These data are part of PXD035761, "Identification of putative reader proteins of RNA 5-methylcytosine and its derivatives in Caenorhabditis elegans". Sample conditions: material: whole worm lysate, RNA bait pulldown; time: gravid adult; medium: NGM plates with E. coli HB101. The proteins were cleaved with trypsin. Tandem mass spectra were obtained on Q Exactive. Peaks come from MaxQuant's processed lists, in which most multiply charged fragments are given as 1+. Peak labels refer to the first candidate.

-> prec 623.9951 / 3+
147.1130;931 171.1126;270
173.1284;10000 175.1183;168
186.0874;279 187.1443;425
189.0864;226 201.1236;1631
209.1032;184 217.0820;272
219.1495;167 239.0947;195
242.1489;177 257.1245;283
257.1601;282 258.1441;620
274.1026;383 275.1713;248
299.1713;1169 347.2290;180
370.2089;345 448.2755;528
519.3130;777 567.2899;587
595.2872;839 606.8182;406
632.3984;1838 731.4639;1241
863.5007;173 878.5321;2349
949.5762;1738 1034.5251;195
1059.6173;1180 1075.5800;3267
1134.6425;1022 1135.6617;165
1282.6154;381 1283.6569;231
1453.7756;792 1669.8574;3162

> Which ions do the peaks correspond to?
173.1284 [a2], 1075.5800 [y9], 1669.8574 [y15], 201.1236 [b2], 147.1130 [y1], 1453.7756 [y13], 258.1441 [y2-NH3], 606.8182 [y10++], 274.1026 [internal SEG], 257.1601 [y2-H2O], 217.0820 [internal SE], 171.1126 [internal GL], 275.1713 [y2], 189.0864 [internal SE-CO], 209.1032 [internal AH], 242.1489 [internal LQ], 863.5007 [y7]

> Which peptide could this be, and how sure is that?
1. SISEGLAHPDLTNFLQK, firm, 99%